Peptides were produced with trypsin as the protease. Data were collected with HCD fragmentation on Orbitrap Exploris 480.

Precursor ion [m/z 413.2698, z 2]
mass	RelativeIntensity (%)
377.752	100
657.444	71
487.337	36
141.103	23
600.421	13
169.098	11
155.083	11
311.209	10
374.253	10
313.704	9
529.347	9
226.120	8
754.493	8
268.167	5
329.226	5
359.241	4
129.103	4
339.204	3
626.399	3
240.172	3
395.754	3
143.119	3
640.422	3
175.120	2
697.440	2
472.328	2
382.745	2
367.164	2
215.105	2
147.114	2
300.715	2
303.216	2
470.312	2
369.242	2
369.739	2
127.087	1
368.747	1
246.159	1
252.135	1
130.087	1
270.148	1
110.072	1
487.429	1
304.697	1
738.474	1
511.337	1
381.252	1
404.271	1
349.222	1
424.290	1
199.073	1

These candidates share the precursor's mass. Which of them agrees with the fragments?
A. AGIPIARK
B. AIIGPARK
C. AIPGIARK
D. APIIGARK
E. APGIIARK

Which one? E, APGIIARK.

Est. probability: 0.99
Fragment assignments:
127.09 → internal PG-CO
129.10 → y1-H2O
130.09 → y1-NH3
141.10 → a2
147.11 → y1
155.08 → internal PG
169.10 → b2
226.12 → b3
268.17 → internal PGI
300.72 → y5^2
303.22 → y2
311.21 → a4
329.23 → y6^2
339.20 → b4
369.24 → y7-NH3^2
374.25 → y3
377.75 → y7^2
381.25 → internal PGII
470.31 → y4-NH3
487.34 → y4
600.42 → y5
640.42 → y6-NH3
657.44 → y6
754.49 → y7